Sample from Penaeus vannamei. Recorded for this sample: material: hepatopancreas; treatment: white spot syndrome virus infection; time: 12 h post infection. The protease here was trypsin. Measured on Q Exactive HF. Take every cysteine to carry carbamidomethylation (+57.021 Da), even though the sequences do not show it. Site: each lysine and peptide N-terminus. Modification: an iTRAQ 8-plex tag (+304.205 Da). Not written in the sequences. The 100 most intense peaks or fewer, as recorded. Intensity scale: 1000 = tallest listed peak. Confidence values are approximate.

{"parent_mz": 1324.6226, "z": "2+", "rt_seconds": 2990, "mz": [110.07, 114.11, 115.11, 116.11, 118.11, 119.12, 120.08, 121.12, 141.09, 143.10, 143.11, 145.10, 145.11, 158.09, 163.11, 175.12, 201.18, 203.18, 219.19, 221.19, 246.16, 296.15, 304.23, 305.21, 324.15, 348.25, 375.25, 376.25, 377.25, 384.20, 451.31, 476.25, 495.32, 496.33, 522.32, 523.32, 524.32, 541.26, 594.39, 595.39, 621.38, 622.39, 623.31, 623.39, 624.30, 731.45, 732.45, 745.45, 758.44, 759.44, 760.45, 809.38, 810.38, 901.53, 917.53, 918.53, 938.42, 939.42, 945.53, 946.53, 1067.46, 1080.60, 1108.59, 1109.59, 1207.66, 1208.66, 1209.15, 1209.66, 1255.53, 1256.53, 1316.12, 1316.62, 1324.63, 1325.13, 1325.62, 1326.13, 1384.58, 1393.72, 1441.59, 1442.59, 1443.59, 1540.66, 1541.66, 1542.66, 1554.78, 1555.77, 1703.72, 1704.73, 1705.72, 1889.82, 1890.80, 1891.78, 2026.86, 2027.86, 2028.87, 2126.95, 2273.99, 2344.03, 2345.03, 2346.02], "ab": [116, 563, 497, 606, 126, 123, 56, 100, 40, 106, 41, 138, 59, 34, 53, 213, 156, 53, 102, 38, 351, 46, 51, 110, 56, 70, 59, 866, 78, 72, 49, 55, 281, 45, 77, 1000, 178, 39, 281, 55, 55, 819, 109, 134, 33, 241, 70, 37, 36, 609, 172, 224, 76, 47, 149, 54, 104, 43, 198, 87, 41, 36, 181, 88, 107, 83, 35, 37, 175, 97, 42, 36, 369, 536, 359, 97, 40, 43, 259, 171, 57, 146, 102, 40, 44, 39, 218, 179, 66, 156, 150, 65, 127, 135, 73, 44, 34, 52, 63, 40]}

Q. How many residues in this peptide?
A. Peptide length = 20 residues.

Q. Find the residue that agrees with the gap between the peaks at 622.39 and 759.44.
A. The gap comes to 137.05. The residue that fits is histidine (H), residue mass 137.06.

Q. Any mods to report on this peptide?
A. No.

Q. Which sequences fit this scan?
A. {"AFVHWYVGEGMEEGEFTEAR": 0.99}

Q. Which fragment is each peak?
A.
175.12 y1
246.16 y2
476.25 y4
623.31 y5
809.38 y7
938.42 y8
1067.46 y9
1255.53 y11
1384.58 y12
1441.59 y13
1540.66 y14
1703.72 y15
1889.82 y16
2026.86 y17
376.25 b1
523.32 b2
622.39 b3
759.44 b4
945.53 b5
1108.59 b6
1207.66 b7
1393.72 b9
158.09 y1-NH3
348.25 a1
495.32 a2
594.39 a3
731.45 a4
917.53 a5
1080.60 a6
1324.63 parent++
296.15 HW-CO internal
324.15 HW internal
384.20 FVH internal
110.07 Imm-H
305.21 tag ion
114.11 tag reporter
115.11 tag reporter
116.11 tag reporter
118.11 tag reporter
119.12 tag reporter
121.12 tag reporter
377.25 b1 isotope
496.33 a2 isotope
524.32 b2 isotope
595.39 a3 isotope
623.39 b3 isotope
732.45 a4 isotope
760.45 b4 isotope
810.38 y7 isotope
918.53 a5 isotope
939.42 y8 isotope
946.53 b5 isotope
1109.59 b6 isotope
1208.66 b7 isotope
1209.66 b7 2nd isotope
1256.53 y11 isotope
1325.13 parent++ isotope
1325.62 parent++ 2nd isotope
1326.13 parent++ 3rd isotope
1442.59 y13 isotope
1443.59 y13 2nd isotope
1541.66 y14 isotope
1542.66 y14 2nd isotope
1704.73 y15 isotope
1705.72 y15 2nd isotope
2027.86 y17 isotope
2028.87 y17 2nd isotope

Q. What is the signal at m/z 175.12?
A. m/z 175.12 is assigned as y1, that is, the last residue (R), charge 1+.

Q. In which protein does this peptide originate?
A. Tubulin alpha chain (C7M84_012671, A0A3R7PK45), residues 403 to 422; it is shared, with other genes numbering 3.